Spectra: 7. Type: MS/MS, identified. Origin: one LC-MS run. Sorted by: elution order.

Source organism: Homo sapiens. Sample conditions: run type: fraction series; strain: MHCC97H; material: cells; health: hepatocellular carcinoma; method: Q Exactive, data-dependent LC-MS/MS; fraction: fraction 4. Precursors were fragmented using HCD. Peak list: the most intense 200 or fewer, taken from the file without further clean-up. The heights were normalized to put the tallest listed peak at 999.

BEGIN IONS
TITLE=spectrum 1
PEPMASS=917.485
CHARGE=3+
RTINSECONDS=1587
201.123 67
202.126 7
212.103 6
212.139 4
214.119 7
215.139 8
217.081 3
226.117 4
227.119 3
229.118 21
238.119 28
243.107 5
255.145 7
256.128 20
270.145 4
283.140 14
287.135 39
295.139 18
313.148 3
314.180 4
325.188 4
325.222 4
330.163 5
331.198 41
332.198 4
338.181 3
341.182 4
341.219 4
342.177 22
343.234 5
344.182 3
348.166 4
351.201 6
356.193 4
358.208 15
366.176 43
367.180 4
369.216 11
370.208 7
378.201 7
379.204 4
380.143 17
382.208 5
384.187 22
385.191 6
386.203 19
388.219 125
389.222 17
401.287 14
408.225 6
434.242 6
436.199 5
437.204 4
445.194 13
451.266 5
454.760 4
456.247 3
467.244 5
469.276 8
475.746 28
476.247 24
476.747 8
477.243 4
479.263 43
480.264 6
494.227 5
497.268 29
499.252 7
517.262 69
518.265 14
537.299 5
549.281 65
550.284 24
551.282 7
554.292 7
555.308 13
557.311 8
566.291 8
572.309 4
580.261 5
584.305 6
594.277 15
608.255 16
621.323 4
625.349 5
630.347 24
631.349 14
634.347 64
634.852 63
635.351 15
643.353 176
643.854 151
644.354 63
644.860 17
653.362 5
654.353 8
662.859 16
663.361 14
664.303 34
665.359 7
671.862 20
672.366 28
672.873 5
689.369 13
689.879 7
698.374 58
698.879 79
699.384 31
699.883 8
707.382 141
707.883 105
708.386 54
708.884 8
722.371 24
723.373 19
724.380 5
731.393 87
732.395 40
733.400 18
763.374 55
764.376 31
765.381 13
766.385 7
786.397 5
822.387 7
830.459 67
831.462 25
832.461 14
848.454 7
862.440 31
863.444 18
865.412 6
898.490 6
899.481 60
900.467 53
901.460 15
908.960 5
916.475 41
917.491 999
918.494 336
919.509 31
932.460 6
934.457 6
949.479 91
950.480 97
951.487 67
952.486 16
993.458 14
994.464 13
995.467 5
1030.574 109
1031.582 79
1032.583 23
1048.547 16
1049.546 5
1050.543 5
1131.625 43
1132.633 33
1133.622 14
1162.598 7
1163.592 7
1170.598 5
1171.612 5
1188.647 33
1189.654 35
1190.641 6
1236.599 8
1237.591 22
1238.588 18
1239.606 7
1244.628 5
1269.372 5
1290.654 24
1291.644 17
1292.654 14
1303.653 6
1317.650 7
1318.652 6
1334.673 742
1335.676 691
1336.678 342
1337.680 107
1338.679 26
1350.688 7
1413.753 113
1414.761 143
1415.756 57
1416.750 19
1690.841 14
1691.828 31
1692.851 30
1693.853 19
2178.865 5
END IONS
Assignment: IQSEFFINTTRAGPGTLSVTIEGPSK, probability 0.90
PTMs: none
Matched intensity: 34%
Cleavages seen: 12 of 25
Measured neutral mass: 2749.433 Da
Annotated peaks:
| m/z | ion |
|---|---|
| 331.20 | y(3) |
| 388.22 | y(4) |
| 517.26 | y(5) |
| 630.35 | y(6) |
| 731.39 | y(7) |
| 830.46 | y(8) |
| 1030.57 | y(10) |
| 1131.63 | y(11) |
| 1188.65 | y(12) |
| 643.35 | y(13)++ |
| 671.86 | y(14)++ |
| 1413.75 | y(15) |
| 707.38 | y(15)++ |
| 370.21 | y(4)-H2O |
| 499.25 | y(5)-H2O |
| 899.48 | y(9)-H2O |
| 900.47 | y(9)-NH3 |
| 557.31 | y(11)-H2O++ |
| 634.35 | y(13)-H2O++ |
| 662.86 | y(14)-H2O++ |
| 698.37 | y(15)-H2O++ |
| 908.96 | b(17)-NH3++ |
| 212.10 | internal-GPG |
| 226.12 | internal-AGP |
| 238.12 | internal-PGT-H2O |
| 256.13 | internal-PGT |
| 283.14 | internal-AGPG |
| 313.15 | internal-GPGT |
| 344.18 | internal-TIE |
| 369.22 | internal-PGTL |
| 408.23 | internal-FFI |
| 456.25 | internal-PGTLS |
| 476.25 | internal-FINT |
| 332.20 | y(3) M+1 |
| 389.22 | y(4) M+1 |
| 518.27 | y(5) M+1 |
| 631.35 | y(6) M+1 |
| 634.85 | y(13)-H2O++ M+1 |
| 635.35 | y(13)-H2O++ M+2 |
| 643.85 | y(13)++ M+1 |
| 644.35 | y(13)++ M+2 |
| 644.86 | y(13)++ M+3 |
| 663.36 | y(14)-H2O++ M+1 |
| 672.37 | y(14)++ M+1 |
| 672.87 | y(14)++ M+2 |
| 698.88 | y(15)-H2O++ M+1 |
| 699.38 | y(15)-H2O++ M+2 |
| 699.88 | y(15)-H2O++ M+3 |
| 707.88 | y(15)++ M+1 |
| 708.39 | y(15)++ M+2 |
| 708.88 | y(15)++ M+3 |
| 732.40 | y(7) M+1 |
| 733.40 | y(7) M+2 |
| 831.46 | y(8) M+1 |
| 832.46 | y(8) M+2 |
| 1031.58 | y(10) M+1 |
| 1032.58 | y(10) M+2 |
| 1132.63 | y(11) M+1 |
| 1189.65 | y(12) M+1 |
| 1414.76 | y(15) M+1 |
| 1415.76 | y(15) M+2 |
| 1416.75 | y(15) M+3 |

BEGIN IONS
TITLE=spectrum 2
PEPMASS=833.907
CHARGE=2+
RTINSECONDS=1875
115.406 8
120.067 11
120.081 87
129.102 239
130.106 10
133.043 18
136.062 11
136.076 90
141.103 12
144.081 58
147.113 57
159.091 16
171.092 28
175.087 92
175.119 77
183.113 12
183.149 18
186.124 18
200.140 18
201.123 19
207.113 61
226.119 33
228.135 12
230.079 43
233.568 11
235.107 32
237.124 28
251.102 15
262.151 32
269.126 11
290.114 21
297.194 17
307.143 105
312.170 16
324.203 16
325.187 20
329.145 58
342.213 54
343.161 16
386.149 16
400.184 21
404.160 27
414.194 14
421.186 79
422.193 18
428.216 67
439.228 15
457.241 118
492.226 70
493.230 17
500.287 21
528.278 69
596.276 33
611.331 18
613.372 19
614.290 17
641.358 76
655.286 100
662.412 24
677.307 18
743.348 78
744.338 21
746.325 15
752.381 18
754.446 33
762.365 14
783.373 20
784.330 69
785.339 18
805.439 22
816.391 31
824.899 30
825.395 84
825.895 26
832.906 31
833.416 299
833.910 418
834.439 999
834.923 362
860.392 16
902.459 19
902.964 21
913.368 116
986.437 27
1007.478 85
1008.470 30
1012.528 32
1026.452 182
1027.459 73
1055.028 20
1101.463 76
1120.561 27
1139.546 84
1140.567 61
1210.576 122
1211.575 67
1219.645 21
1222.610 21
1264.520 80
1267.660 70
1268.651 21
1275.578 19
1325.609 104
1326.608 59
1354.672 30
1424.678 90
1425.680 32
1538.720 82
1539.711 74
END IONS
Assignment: KNVDAILEEYANC[Carbamidomethyl]K, probability 0.99
PTMs: carbamidomethylation on C13
Matched intensity: 48%
Cleavages seen: 13 of 13
Measured neutral mass: 1665.799 Da
Annotated peaks:
| m/z | ion |
|---|---|
| 147.11 | y(1) |
| 307.14 | y(2) |
| 421.19 | y(3) |
| 492.23 | y(4) |
| 655.29 | y(5) |
| 784.33 | y(6) |
| 913.37 | y(7) |
| 1026.45 | y(8) |
| 1139.55 | y(9) |
| 1210.58 | y(10) |
| 1325.61 | y(11) |
| 1424.68 | y(12) |
| 1538.72 | y(13) |
| 342.21 | b(3) |
| 457.24 | b(4) |
| 528.28 | b(5) |
| 641.36 | b(6) |
| 754.45 | b(7) |
| 1012.53 | b(9) |
| 129.10 | y(1)-H2O |
| 290.11 | y(2)-NH3 |
| 404.16 | y(3)-NH3 |
| 226.12 | b(2)-NH3 |
| 324.20 | b(3)-H2O |
| 325.19 | b(3)-NH3 |
| 439.23 | b(4)-H2O |
| 613.37 | a(6) |
| 824.90 | parent-H2O++ |
| 825.40 | parent-NH3++ |
| 833.91 | parent++ |
| 207.11 | internal-YA-CO |
| 235.11 | internal-YA |
| 329.15 | internal-NVD |
| 400.18 | internal-NVDA |
| 133.04 | Imm-C(cam) |
| 136.08 | Imm-Y |
| 130.11 | y(1)-H2O M+1 |
| 422.19 | y(3) M+1 |
| 493.23 | y(4) M+1 |
| 785.34 | y(6) M+1 |
| 825.90 | parent-NH3++ M+1 |
| 1027.46 | y(8) M+1 |
| 1211.58 | y(10) M+1 |
| 1326.61 | y(11) M+1 |
| 1425.68 | y(12) M+1 |
| 1539.71 | y(13) M+1 |

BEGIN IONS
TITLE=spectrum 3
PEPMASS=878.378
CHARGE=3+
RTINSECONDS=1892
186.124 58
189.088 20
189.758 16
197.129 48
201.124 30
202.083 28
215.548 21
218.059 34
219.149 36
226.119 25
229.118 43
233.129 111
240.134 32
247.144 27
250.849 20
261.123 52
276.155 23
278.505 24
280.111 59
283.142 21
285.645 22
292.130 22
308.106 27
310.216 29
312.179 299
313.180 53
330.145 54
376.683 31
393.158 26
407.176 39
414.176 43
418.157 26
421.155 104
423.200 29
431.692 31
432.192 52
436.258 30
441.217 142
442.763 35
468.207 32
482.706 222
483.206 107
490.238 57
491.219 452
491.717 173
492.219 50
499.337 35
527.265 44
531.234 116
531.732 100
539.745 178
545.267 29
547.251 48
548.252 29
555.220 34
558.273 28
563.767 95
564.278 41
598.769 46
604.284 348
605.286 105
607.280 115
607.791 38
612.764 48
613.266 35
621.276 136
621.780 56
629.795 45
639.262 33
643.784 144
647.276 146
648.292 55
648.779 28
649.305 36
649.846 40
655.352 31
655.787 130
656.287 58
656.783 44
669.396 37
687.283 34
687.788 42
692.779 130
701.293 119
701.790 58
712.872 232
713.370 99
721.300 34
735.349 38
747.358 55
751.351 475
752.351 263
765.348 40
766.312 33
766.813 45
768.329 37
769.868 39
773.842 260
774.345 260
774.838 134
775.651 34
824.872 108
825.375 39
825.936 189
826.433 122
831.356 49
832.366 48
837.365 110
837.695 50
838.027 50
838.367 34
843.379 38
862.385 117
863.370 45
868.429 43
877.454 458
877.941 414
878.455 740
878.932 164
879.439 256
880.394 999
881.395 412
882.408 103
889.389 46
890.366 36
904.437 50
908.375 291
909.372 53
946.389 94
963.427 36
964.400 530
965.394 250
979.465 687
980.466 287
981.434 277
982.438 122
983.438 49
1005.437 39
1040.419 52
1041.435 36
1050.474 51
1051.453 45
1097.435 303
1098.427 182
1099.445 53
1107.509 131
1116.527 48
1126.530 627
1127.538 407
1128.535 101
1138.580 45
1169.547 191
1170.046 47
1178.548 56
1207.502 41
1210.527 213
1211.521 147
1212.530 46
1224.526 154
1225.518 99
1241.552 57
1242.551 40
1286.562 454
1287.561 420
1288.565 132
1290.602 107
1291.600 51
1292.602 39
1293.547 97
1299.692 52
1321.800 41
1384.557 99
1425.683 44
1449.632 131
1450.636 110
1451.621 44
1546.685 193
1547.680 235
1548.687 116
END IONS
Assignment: [Acetyl]-M[Oxidation]ITEHTSNDPYC[Carbamidomethyl]FVEFYEHR, probability 0.90
PTMs: acetylation on the N-terminus, oxidation on M1 and carbamidomethylation on C12
Matched intensity: 42%
Cleavages seen: 11 of 19
Measured neutral mass: 2632.112 Da
Annotated peaks:
| m/z | ion |
|---|---|
| 312.18 | y(2) |
| 441.22 | y(3) |
| 604.28 | y(4) |
| 751.35 | y(5) |
| 880.39 | y(6) |
| 979.47 | y(7) |
| 490.24 | y(7)++ |
| 1126.53 | y(8) |
| 563.77 | y(8)++ |
| 1286.56 | y(9) |
| 643.78 | y(9)++ |
| 1449.63 | y(10) |
| 1546.69 | y(11) |
| 773.84 | y(11)++ |
| 831.36 | y(12)++ |
| 862.39 | y(6)-H2O |
| 863.37 | y(6)-NH3 |
| 431.69 | y(6)-H2O++ |
| 432.19 | y(6)-NH3++ |
| 189.09 | internal-TS |
| 201.12 | internal-VE-CO |
| 202.08 | internal-SN |
| 219.15 | internal-FV-CO |
| 229.12 | internal-VE |
| 233.13 | internal-PY-CO |
| 247.14 | internal-FV |
| 261.12 | internal-PY |
| 280.11 | internal-C[Carbamidomethyl]F-CO |
| 308.11 | internal-C[Carbamidomethyl]F |
| 407.18 | internal-C[Carbamidomethyl]FV |
| 418.16 | internal-TSND |
| 421.16 | internal-PYC[Carbamidomethyl] |
| 313.18 | y(2) M+1 |
| 605.29 | y(4) M+1 |
| 752.35 | y(5) M+1 |
| 774.35 | y(11)++ M+1 |
| 881.40 | y(6) M+1 |
| 980.47 | y(7) M+1 |
| 1127.54 | y(8) M+1 |
| 1128.54 | y(8) M+2 |
| 1287.56 | y(9) M+1 |
| 1288.57 | y(9) M+2 |
| 1450.64 | y(10) M+1 |
| 1547.68 | y(11) M+1 |
| 1548.69 | y(11) M+2 |

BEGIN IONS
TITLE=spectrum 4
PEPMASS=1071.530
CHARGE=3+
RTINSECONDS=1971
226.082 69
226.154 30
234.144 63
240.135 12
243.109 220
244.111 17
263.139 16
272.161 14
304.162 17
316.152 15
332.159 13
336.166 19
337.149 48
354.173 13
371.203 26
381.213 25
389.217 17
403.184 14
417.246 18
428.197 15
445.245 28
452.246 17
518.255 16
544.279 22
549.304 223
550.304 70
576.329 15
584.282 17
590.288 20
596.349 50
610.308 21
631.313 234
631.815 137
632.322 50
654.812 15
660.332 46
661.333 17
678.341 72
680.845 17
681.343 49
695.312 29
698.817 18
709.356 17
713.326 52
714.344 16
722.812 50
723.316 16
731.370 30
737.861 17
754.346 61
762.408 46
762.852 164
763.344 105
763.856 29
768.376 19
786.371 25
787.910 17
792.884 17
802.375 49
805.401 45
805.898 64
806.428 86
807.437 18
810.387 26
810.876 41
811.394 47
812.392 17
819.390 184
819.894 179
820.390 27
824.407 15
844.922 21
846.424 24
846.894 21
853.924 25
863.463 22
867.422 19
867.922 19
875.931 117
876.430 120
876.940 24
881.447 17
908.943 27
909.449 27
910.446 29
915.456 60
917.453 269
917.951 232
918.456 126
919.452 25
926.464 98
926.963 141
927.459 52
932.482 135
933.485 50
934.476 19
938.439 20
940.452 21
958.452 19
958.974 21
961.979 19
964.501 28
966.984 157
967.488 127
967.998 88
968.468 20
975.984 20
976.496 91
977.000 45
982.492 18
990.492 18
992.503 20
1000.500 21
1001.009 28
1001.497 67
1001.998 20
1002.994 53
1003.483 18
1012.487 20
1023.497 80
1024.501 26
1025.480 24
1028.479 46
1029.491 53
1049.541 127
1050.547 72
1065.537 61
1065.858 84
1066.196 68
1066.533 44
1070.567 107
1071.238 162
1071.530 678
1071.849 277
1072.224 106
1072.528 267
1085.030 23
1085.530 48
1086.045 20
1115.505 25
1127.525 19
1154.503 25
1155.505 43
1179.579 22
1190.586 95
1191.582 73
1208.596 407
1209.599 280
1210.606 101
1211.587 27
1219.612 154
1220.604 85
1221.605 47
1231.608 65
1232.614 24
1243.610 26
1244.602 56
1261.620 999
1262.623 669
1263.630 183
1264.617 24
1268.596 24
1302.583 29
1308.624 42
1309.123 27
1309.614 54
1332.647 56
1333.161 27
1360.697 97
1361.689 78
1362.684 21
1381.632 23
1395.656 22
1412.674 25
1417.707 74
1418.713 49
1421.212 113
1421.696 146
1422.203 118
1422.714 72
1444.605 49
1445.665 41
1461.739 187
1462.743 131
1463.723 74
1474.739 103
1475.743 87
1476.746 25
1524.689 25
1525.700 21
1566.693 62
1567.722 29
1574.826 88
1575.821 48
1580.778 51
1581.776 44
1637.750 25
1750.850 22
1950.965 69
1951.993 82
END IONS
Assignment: NQKPKPENQDESELLTVPDGWKEPAFSK picked at isotope +1, probability 0.85
PTMs: none
Matched intensity: 51%
Cleavages seen: 19 of 27
Measured neutral mass: 3211.568 Da (M+1 peak)
Annotated peaks:
| m/z | ion |
|---|---|
| 234.14 | y(2) |
| 381.21 | y(3) |
| 452.25 | y(4) |
| 549.30 | y(5) |
| 678.34 | y(6) |
| 806.43 | y(7) |
| 992.50 | y(8) |
| 1049.54 | y(9) |
| 1261.62 | y(11) |
| 631.31 | y(11)++ |
| 1360.70 | y(12) |
| 680.85 | y(12)++ |
| 1461.74 | y(13) |
| 731.37 | y(13)++ |
| 1574.83 | y(14) |
| 787.91 | y(14)++ |
| 1421.21 | y(25)++ |
| 243.11 | b(2) |
| 371.20 | b(3) |
| 596.35 | b(5) |
| 1179.58 | b(10) |
| 590.29 | b(10)++ |
| 1308.62 | b(11) |
| 654.81 | b(11)++ |
| 1395.66 | b(12) |
| 1524.69 | b(13) |
| 762.85 | b(13)++ |
| 1637.75 | b(14) |
| 819.39 | b(14)++ |
| 1750.85 | b(15) |
| 875.93 | b(15)++ |
| 926.46 | b(16)++ |
| 1950.97 | b(17) |
| 975.98 | b(17)++ |
| 660.33 | y(6)-H2O |
| 1243.61 | y(11)-H2O |
| 1244.60 | y(11)-NH3 |
| 1412.67 | y(25)-NH3++ |
| 226.08 | b(2)-NH3 |
| 354.17 | b(3)-NH3 |
| 754.35 | b(13)-NH3++ |
| 810.39 | b(14)-H2O++ |
| 810.88 | b(14)-NH3++ |
| 867.42 | b(15)-NH3++ |
| 917.45 | b(16)-H2O++ |
| 966.98 | b(17)-H2O++ |
| 1065.54 | parent-NH3+++ |
| 226.15 | internal-KP |
| 584.28 | internal-PDGWK |
| 713.33 | internal-PDGWKE |
| 244.11 | b(2) M+1 |
| 550.30 | y(5) M+1 |
| 631.82 | y(11)++ M+1 |
| 632.32 | y(11)++ M+2 |
| 661.33 | y(6)-H2O M+1 |
| 681.34 | y(12)++ M+1 |
| 807.44 | y(7) M+1 |
| 819.89 | b(14)++ M+1 |
| 820.39 | b(14)++ M+2 |
| 867.92 | b(15)-NH3++ M+1 |
| 876.43 | b(15)++ M+1 |
| 917.95 | b(16)-H2O++ M+1 |
| 918.46 | b(16)-H2O++ M+2 |
| 926.96 | b(16)++ M+1 |
| 927.46 | b(16)++ M+2 |
| 967.49 | b(17)-H2O++ M+1 |
| 968.00 | b(17)-H2O++ M+2 |
| 1050.55 | y(9) M+1 |
| 1262.62 | y(11) M+1 |
| 1263.63 | y(11) M+2 |
| 1361.69 | y(12) M+1 |
| 1362.68 | y(12) M+2 |
| 1462.74 | y(13) M+1 |
| 1525.70 | b(13) M+1 |
| 1575.82 | y(14) M+1 |

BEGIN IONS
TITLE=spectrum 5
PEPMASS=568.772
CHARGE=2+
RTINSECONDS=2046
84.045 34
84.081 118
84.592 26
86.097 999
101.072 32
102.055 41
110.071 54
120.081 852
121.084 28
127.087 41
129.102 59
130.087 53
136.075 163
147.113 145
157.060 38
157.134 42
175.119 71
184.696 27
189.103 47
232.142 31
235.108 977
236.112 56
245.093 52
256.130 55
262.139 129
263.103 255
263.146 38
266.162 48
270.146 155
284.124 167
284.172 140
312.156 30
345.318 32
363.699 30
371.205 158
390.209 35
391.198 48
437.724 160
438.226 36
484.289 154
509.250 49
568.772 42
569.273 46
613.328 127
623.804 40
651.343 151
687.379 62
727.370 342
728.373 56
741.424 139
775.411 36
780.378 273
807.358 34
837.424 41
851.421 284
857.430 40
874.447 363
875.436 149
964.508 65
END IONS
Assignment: N[Deamidated]FFNELSHK, probability 0.99
PTMs: deamidation on N1
Matched intensity: 67%
Cleavages seen: 7 of 8
Measured neutral mass: 1135.529 Da
Annotated peaks:
| m/z | ion |
|---|---|
| 147.11 | y(1) |
| 284.17 | y(2) |
| 371.21 | y(3) |
| 484.29 | y(4) |
| 613.33 | y(5) |
| 727.37 | y(6) |
| 874.45 | y(7) |
| 437.72 | y(7)++ |
| 263.10 | b(2) |
| 129.10 | y(1)-H2O |
| 130.09 | y(1)-NH3 |
| 266.16 | y(2)-H2O |
| 245.09 | b(2)-H2O |
| 235.11 | a(2) |
| 568.77 | parent++ |
| 84.05 | Imm-E-H2O |
| 84.08 | Imm-K-NH3 |
| 86.10 | Imm-L/I |
| 102.06 | Imm-E |
| 110.07 | Imm-H |
| 120.08 | Imm-F |
| 121.08 | Imm-F M+1 |
| 236.11 | a(2) M+1 |
| 438.23 | y(7)++ M+1 |
| 569.27 | parent++ M+1 |
| 728.37 | y(6) M+1 |

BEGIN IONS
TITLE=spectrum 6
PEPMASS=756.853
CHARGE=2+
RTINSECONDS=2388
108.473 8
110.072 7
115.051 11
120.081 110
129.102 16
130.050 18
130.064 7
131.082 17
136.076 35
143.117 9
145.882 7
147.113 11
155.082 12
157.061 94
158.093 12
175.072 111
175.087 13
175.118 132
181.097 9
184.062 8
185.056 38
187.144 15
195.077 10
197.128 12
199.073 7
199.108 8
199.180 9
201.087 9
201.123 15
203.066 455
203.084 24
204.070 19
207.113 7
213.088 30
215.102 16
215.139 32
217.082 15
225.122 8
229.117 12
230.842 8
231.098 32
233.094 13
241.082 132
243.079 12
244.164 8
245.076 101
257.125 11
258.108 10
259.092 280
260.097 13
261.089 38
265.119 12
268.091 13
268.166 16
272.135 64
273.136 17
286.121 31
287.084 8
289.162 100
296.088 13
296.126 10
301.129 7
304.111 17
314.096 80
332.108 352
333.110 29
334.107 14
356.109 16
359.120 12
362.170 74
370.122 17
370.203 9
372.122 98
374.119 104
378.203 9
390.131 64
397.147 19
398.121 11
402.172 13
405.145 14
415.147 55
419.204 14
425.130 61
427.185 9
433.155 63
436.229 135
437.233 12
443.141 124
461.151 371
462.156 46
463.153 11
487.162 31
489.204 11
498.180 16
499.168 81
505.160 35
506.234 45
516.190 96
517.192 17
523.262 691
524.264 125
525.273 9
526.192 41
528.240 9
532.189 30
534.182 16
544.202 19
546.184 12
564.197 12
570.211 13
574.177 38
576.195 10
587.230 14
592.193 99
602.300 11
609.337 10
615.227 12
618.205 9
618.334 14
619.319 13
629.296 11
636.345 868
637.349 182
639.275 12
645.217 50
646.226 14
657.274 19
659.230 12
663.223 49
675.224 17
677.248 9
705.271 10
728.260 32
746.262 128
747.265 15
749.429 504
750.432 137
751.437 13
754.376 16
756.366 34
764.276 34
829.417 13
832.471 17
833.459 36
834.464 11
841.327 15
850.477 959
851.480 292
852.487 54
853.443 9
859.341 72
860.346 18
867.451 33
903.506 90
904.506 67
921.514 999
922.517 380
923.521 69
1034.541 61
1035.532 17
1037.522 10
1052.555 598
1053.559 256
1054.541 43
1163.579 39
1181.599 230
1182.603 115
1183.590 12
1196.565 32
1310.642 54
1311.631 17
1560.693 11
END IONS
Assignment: SDEEMATILSFNR, probability 0.99
PTMs: none
Matched intensity: 86%
Cleavages seen: 11 of 12
Measured neutral mass: 1511.691 Da
Annotated peaks:
| m/z | ion |
|---|---|
| 175.12 | y(1) |
| 289.16 | y(2) |
| 436.23 | y(3) |
| 523.26 | y(4) |
| 636.35 | y(5) |
| 749.43 | y(6) |
| 850.48 | y(7) |
| 921.51 | y(8) |
| 1052.56 | y(9) |
| 1181.60 | y(10) |
| 1310.64 | y(11) |
| 203.07 | b(2) |
| 332.11 | b(3) |
| 461.15 | b(4) |
| 592.19 | b(5) |
| 663.22 | b(6) |
| 764.28 | b(7) |
| 158.09 | y(1)-NH3 |
| 272.14 | y(2)-NH3 |
| 419.20 | y(3)-NH3 |
| 506.23 | y(4)-NH3 |
| 618.33 | y(5)-H2O |
| 619.32 | y(5)-NH3 |
| 832.47 | y(7)-H2O |
| 833.46 | y(7)-NH3 |
| 903.51 | y(8)-H2O |
| 1034.54 | y(9)-H2O |
| 1163.58 | y(10)-H2O |
| 185.06 | b(2)-H2O |
| 314.10 | b(3)-H2O |
| 443.14 | b(4)-H2O |
| 574.18 | b(5)-H2O |
| 645.22 | b(6)-H2O |
| 746.26 | b(7)-H2O |
| 175.07 | a(2) |
| 304.11 | a(3) |
| 433.16 | a(4) |
| 564.20 | a(5) |
| 187.14 | internal-TI-CO |
| 197.13 | internal-TI-H2O |
| 201.12 | internal-LS |
| 203.08 | internal-MA |
| 215.14 | internal-TI |
| 217.08 | internal-DE-CO |
| 231.10 | internal-EE-CO |
| 233.09 | internal-EM-CO |
| 241.08 | internal-EE-H2O |
| 243.08 | internal-EM-H2O |
| 245.08 | internal-DE |
| 259.09 | internal-EE |
| 261.09 | internal-EM |
| 356.11 | internal-DEE-H2O |
| 372.12 | internal-EEM-H2O |
| 374.12 | internal-DEE |
| 390.13 | internal-EEM |
| 505.16 | internal-DEEM |
| 120.08 | Imm-F |
| 204.07 | b(2) M+1 |
| 260.10 | internal-EE M+1 |
| 273.14 | y(2)-NH3 M+1 |
| 333.11 | b(3) M+1 |
| 437.23 | y(3) M+1 |
| 462.16 | b(4) M+1 |
| 524.26 | y(4) M+1 |
| 637.35 | y(5) M+1 |
| 646.23 | b(6)-H2O M+1 |
| 747.27 | b(7)-H2O M+1 |
| 750.43 | y(6) M+1 |
| 751.44 | y(6) M+2 |
| 834.46 | y(7)-NH3 M+1 |
| 851.48 | y(7) M+1 |
| 852.49 | y(7) M+2 |
| 904.51 | y(8)-H2O M+1 |
| 922.52 | y(8) M+1 |
| 923.52 | y(8) M+2 |
| 1053.56 | y(9) M+1 |
| 1182.60 | y(10) M+1 |

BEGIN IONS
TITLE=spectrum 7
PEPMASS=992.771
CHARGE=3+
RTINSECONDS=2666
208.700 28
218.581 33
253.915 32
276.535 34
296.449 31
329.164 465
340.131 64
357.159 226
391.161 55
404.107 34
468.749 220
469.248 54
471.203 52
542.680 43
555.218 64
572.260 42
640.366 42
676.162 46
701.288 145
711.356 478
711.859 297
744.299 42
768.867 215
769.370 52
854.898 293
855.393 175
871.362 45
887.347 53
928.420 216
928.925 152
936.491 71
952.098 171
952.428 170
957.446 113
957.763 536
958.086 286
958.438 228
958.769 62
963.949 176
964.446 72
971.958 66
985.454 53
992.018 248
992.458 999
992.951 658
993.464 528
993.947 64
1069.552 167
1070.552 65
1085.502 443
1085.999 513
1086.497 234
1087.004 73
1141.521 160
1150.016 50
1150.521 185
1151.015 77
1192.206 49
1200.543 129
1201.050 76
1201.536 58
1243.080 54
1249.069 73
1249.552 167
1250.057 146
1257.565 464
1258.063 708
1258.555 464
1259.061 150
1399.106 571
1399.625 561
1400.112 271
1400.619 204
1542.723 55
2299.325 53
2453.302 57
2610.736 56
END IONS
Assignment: [Acetyl]-M[Oxidation]C[Carbamidomethyl]INTEWGAFGDDGALEDIRTEFDR, probability 0.90
PTMs: acetylation on the N-terminus, oxidation on M1 and carbamidomethylation on C2
Matched intensity: 40%
Cleavages seen: 10 of 24
Measured neutral mass: 2975.291 Da
Annotated peaks:
| m/z | ion |
|---|---|
| 936.49 | y(7) |
| 468.75 | y(7)++ |
| 711.36 | y(12)++ |
| 768.87 | y(13)++ |
| 854.90 | y(15)++ |
| 928.42 | y(16)++ |
| 963.95 | y(17)++ |
| 1085.50 | y(19)++ |
| 1150.02 | y(20)++ |
| 1200.54 | y(21)++ |
| 1257.57 | y(22)++ |
| 391.16 | internal-AFGD |
| 469.25 | y(7)++ M+1 |
| 711.86 | y(12)++ M+1 |
| 769.37 | y(13)++ M+1 |
| 855.39 | y(15)++ M+1 |
| 928.93 | y(16)++ M+1 |
| 964.45 | y(17)++ M+1 |
| 1086.00 | y(19)++ M+1 |
| 1086.50 | y(19)++ M+2 |
| 1087.00 | y(19)++ M+3 |
| 1201.05 | y(21)++ M+1 |
| 1258.06 | y(22)++ M+1 |
| 1258.56 | y(22)++ M+2 |
| 1259.06 | y(22)++ M+3 |